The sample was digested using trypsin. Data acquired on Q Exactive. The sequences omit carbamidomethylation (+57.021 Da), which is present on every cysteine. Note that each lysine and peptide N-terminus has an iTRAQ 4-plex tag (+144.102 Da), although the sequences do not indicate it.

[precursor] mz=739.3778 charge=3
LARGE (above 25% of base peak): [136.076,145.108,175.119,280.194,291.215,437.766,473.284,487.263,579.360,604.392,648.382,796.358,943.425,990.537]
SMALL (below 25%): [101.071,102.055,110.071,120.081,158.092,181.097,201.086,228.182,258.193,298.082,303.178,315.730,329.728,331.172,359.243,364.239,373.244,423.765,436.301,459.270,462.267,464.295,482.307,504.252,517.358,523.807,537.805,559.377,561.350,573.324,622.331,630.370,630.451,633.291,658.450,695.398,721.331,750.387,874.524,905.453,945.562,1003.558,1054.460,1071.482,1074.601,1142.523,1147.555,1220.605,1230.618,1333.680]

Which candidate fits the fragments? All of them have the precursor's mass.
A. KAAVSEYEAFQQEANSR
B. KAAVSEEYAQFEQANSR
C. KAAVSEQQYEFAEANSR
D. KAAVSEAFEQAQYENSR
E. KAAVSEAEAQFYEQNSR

Result: E, KAAVSEAEAQFYEQNSR. Number of matched b and y ions: 8 for A, 9 for B, 8 for C, 11 for D and 19 for E.

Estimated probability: 0.99
Matched peaks: 101.071 is immonium Q; 102.055 is immonium E; 120.081 is immonium F; 136.076 is immonium Y; 145.108 is intact tag; 158.092 is y1-NH3; 175.119 is y1; 201.086 is internal-EA; 280.194 is b3(2+); 329.728 is b4(2+); 364.239 is b5-H2O(2+); 373.244 is b5(2+); 437.766 is b6(2+); 473.284 is b7(2+); 504.252 is y4; 537.805 is b8(2+); 559.377 is b3; 573.324 is b9(2+); 630.451 is a4; 633.291 is y5; 658.450 is b4; 796.358 is y6; 874.524 is b6; 943.425 is y7; 945.562 is b7; 1054.460 is y8-NH3; 1071.482 is y8; 1074.601 is b8; 1142.523 is y9